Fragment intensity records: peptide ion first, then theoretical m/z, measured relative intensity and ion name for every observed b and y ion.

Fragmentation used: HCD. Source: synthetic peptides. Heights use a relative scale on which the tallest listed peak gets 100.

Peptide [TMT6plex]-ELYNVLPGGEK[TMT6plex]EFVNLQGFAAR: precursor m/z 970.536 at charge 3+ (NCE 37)
m/z 975.0258, Int. 100 <y16++>
m/z 749.4031, Int. 84 <b4>
m/z 975.5370, Int. 73 <y9>
m/z 848.4716, Int. 72 <b5>
m/z 961.5556, Int. 53 <b6>
m/z 359.2128, Int. 49 <b1>
m/z 472.2969, Int. 38 <b2>
m/z 635.3602, Int. 32 <b3>
m/z 1031.5677, Int. 26 <y17++>
m/z 175.1190, Int. 25 <y1>
m/z 1122.6055, Int. 18 <y10>
m/z 804.9566, Int. 17 <y12++>
m/z 876.4686, Int. 14 <y8>
m/z 1949.0442, Int. 14 <y16>
m/z 894.5009, Int. 13 <b12++>
m/z 1074.5907, Int. 13 <b15++>
m/z 1138.1234, Int. 11 <y19++>
m/z 1251.6481, Int. 10 <y11>
m/z 521.2831, Int. 9 <y5>
m/z 897.9886, Int. 9 <y14++>
m/z 926.4994, Int. 9 <y15++>
m/z 1081.1021, Int. 9 <y18++>
m/z 1219.6552, Int. 9 <y20++>
m/z 649.3416, Int. 8 <y6>
m/z 968.0350, Int. 8 <b13++>
m/z 1368.2440, Int. 8 <b21++>
m/z 762.4257, Int. 7 <y7>
m/z 829.9796, Int. 7 <b11++>
m/z 1017.5692, Int. 7 <b14++>
m/z 1276.1971, Int. 7 <y21++>
m/z 317.1932, Int. 6 <y3>
m/z 869.4779, Int. 6 <y13++>
m/z 246.1561, Int. 4 <y2>
m/z 1131.1327, Int. 4 <b16++>
m/z 1301.6938, Int. 4 <b10>
m/z 464.2616, Int. 3 <y4>
m/z 1115.6299, Int. 3 <b8>
m/z 1223.6727, Int. 3 <b18++>
m/z 1332.7255, Int. 3 <b20++>
m/z 1851.9915, Int. 3 <y15>
m/z 1172.6512, Int. 2 <b9>
m/z 1297.2069, Int. 2 <b19++>
m/z 1608.9059, Int. 2 <y12>

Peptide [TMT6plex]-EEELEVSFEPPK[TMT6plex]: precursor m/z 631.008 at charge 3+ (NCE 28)
m/z 570.3813, Int. 100 <y3>
m/z 285.6943, Int. 76 <y3++>
m/z 859.4246, Int. 44 <b5>
m/z 473.3285, Int. 29 <y2>
m/z 376.2757, Int. 25 <y1>
m/z 958.4930, Int. 21 <b6>
m/z 1321.6361, Int. 20 <b9>
m/z 730.3821, Int. 16 <b4>
m/z 1045.5251, Int. 16 <b7>
m/z 699.4238, Int. 13 <y4>
m/z 617.2980, Int. 9 <b3>
m/z 237.1679, Int. 8 <y2++>
m/z 933.5243, Int. 6 <y6>

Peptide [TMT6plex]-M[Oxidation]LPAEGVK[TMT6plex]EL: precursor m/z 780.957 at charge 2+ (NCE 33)
m/z 1071.6248, Int. 100 <y8>
m/z 377.2056, Int. 68 <b1>
m/z 715.4099, Int. 57 <b9++>
m/z 490.2897, Int. 50 <b2>
m/z 774.4922, Int. 39 <y5>
m/z 1184.7089, Int. 33 <y9>
m/z 618.4024, Int. 24 <y3>
m/z 650.8886, Int. 17 <b8++>
m/z 658.3796, Int. 11 <b4>
m/z 787.4221, Int. 11 <b5>
m/z 717.4708, Int. 9 <y4>
m/z 903.5349, Int. 9 <y6>
m/z 974.5720, Int. 9 <y7>
m/z 592.8580, Int. 8 <y9++>
m/z 536.3160, Int. 7 <y8++>
m/z 587.3424, Int. 5 <b3>

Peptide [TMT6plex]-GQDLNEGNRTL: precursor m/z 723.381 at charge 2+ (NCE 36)
m/z 530.2772, Int. 100 <b3>
m/z 916.4847, Int. 53 <y8>
m/z 560.3151, Int. 39 <y5>
m/z 643.3613, Int. 34 <b4>
m/z 757.4042, Int. 29 <b5>
m/z 886.4468, Int. 27 <b6>
m/z 607.3098, Int. 23 <b9++>
m/z 657.8336, Int. 21 <b10++>
m/z 803.4006, Int. 16 <y7>
m/z 1057.5111, Int. 15 <b8>
m/z 415.2502, Int. 11 <b2>
m/z 943.4683, Int. 11 <b7>
m/z 287.1917, Int. 10 <b1>
m/z 389.2507, Int. 8 <y3>

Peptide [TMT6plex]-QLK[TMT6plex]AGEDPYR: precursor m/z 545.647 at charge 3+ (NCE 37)
m/z 600.8531, Int. 100 <b7++>
m/z 435.2350, Int. 81 <y3>
m/z 175.1190, Int. 19 <y1>
m/z 543.3396, Int. 8 <b6++>
m/z 358.2288, Int. 6 <b1>
m/z 414.7890, Int. 6 <b3++>
m/z 450.3076, Int. 3 <b4++>
m/z 478.8183, Int. 3 <b5++>
m/z 639.3562, Int. 3 <y9++>
m/z 649.3795, Int. 3 <b8++>
m/z 730.9111, Int. 3 <b9++>
m/z 471.3128, Int. 2 <b2>
m/z 550.2620, Int. 2 <y4>
m/z 582.8141, Int. 2 <y8++>
m/z 807.3632, Int. 2 <y7>
m/z 736.3260, Int. 1 <y6>

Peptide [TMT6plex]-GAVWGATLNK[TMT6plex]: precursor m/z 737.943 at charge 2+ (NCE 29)
m/z 457.2972, Int. 100 <b3>
m/z 1018.5883, Int. 97 <y7>
m/z 643.3765, Int. 66 <b4>
m/z 832.5090, Int. 63 <y6>
m/z 704.4504, Int. 42 <y4>
m/z 376.2757, Int. 41 <y1>
m/z 490.3187, Int. 33 <y2>
m/z 358.2288, Int. 31 <b2>
m/z 1117.6567, Int. 30 <y8>
m/z 700.3979, Int. 17 <b5>
m/z 775.4875, Int. 16 <y5>
m/z 771.4351, Int. 14 <b6>
m/z 287.1917, Int. 12 <b1>
m/z 872.4828, Int. 12 <b7>
m/z 1099.6097, Int. 12 <b9>

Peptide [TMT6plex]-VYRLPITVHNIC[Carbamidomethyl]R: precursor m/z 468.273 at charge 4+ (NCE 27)
m/z 586.3737, Int. 100 <b8++>
m/z 562.2766, Int. 63 <y4>
m/z 536.8395, Int. 45 <b7++>
m/z 350.1714, Int. 43 <y5++>
m/z 474.9521, Int. 37 <b10+++>
m/z 436.9378, Int. 30 <b9+++>
m/z 448.2337, Int. 26 <y3>
m/z 335.1496, Int. 16 <y2>
m/z 654.9031, Int. 15 <b9++>
m/z 486.3156, Int. 10 <b6++>
m/z 699.3355, Int. 10 <y5>
m/z 555.2979, Int. 9 <y9++>
m/z 324.7052, Int. 8 <b3++>
m/z 175.1190, Int. 5 <y1>
m/z 381.2472, Int. 5 <b4++>
m/z 512.6469, Int. 4 <b11+++>
m/z 711.9246, Int. 4 <b10++>
m/z 281.6419, Int. 3 <y4++>
m/z 370.5343, Int. 3 <y9+++>
m/z 329.2386, Int. 2 <b1>
m/z 399.7056, Int. 2 <y6++>
m/z 506.7715, Int. 2 <y8++>
m/z 611.8399, Int. 2 <y10++>
m/z 1072.6716, Int. 2 <b7>
m/z 224.6205, Int. 1 <y3++>
m/z 492.3019, Int. 1 <b2>
m/z 514.6172, Int. 1 <y12+++>
m/z 565.9904, Int. 1 <b12+++>
m/z 798.4039, Int. 1 <y6>
m/z 899.4516, Int. 1 <y7>

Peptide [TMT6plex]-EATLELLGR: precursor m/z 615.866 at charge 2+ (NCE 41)
m/z 773.4243, Int. 100 <b5>
m/z 175.1190, Int. 45 <y1>
m/z 644.3817, Int. 38 <b4>
m/z 531.2976, Int. 34 <b3>
m/z 886.5083, Int. 32 <b6>
m/z 458.3085, Int. 31 <y4>
m/z 872.5200, Int. 31 <y8>
m/z 359.2128, Int. 28 <b1>
m/z 430.2499, Int. 15 <b2>
m/z 232.1404, Int. 12 <y2>
m/z 801.4828, Int. 11 <y7>
m/z 700.4352, Int. 8 <y6>
m/z 587.3511, Int. 7 <y5>
m/z 345.2245, Int. 6 <y3>
m/z 999.5924, Int. 4 <b7>

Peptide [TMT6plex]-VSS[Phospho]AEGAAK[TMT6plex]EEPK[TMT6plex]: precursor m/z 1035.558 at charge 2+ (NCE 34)
m/z 473.3285, Int. 100 <y2>
m/z 329.2386, Int. 35 <b1>
m/z 602.3711, Int. 19 <y3>
m/z 416.2707, Int. 16 <b2>
m/z 744.4271, Int. 13 <y10++>
m/z 376.2757, Int. 12 <y1>
m/z 644.3873, Int. 12 <y8++>
m/z 1287.7672, Int. 12 <y8>
m/z 731.4137, Int. 11 <y4>
m/z 783.3487, Int. 10 <b5>
m/z 799.3974, Int. 9 <b11++>
m/z 1159.7087, Int. 8 <y6>
m/z 1487.8469, Int. 8 <y10>
m/z 1088.6716, Int. 7 <y5>
m/z 911.4073, Int. 5 <b7>
m/z 708.9086, Int. 4 <y9++>
m/z 840.3702, Int. 4 <b6>
m/z 1597.7875, Int. 4 <b11>
m/z 580.3580, Int. 3 <y6++>
m/z 871.4423, Int. 3 <y12++>
m/z 982.4444, Int. 3 <b8>